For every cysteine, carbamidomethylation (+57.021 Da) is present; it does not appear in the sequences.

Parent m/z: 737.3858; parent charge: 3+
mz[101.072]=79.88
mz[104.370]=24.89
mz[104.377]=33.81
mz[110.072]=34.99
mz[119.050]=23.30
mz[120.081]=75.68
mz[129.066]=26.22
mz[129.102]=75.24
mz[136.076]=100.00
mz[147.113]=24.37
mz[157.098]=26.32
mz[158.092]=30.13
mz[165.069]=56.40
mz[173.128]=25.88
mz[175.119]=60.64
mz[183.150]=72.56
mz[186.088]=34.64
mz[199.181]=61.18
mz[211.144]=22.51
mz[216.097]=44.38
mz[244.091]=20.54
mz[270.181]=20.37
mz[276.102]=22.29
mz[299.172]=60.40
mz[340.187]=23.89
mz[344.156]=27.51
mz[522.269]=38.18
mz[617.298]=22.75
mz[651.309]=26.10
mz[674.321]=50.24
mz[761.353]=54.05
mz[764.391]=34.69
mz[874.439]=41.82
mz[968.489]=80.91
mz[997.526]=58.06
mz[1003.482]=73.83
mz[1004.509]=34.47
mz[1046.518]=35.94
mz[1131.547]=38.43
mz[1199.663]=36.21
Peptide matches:
1. VGLAGKEDLNPIELSGGEQQR (90%)
Elemental formula: C93H156N28O34
Matched intensity: 40%
Peak labels:
y1 +R 175.12
y5 617.30
y6 +G 674.32
y7 +S 761.35
y8 +L 874.44
y9 +E 1003.48
b2 +VG 157.10
b3 +L 270.18
b10 997.53
y1-NH3 158.09
a2 129.10
int(GGE) 244.09
int(GLAG) 299.17
int(PIE) 340.19
Q immonium 101.07

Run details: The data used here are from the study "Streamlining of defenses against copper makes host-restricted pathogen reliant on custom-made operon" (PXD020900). The sample material stems from Bordetella bronchiseptica. Conditions of this sample: material: cells; medium: Stainer-Scholte medium. Proteins were digested with trypsin. Note that the instrument was Q Exactive.